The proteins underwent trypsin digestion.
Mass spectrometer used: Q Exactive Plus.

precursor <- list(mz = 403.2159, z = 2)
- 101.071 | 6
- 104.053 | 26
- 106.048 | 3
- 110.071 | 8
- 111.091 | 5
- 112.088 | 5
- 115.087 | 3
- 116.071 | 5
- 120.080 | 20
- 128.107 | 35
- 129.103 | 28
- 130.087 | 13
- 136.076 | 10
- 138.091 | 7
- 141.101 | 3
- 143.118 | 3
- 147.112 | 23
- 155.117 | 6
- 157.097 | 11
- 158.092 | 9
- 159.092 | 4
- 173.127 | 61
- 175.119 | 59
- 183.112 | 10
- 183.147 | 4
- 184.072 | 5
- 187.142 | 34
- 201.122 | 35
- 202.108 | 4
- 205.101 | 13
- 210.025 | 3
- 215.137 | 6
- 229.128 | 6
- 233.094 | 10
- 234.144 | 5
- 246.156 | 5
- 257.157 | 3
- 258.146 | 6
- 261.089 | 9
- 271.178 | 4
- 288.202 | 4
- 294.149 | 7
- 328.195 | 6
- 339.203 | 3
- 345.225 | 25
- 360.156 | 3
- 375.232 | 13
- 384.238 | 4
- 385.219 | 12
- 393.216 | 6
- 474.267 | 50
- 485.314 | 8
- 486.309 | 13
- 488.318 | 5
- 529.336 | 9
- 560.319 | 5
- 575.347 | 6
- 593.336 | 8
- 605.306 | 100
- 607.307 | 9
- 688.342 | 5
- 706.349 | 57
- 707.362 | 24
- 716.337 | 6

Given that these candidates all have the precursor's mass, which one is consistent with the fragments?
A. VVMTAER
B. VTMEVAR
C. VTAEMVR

(B)
Matched b and y ions by option: 2 for A, 7 for B and 4 for C.

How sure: confident
Matched peaks: y5 = 605.306, a2 = 173.127, y1 = 175.119, y6 = 706.349, y4 = 474.267, b2 = 201.122, immonium M = 104.053, y3 = 345.225, TM-CO internal = 205.101, TM internal = 233.094, b2-H2O = 183.112, y1-NH3 = 158.092, ME internal = 261.089, y5-H2O^2 = 294.149, y2-NH3 = 229.128, y3-NH3 = 328.195, y2 = 246.156, y6-H2O = 688.342, immonium R-NH3 = 112.088, MEV internal = 360.156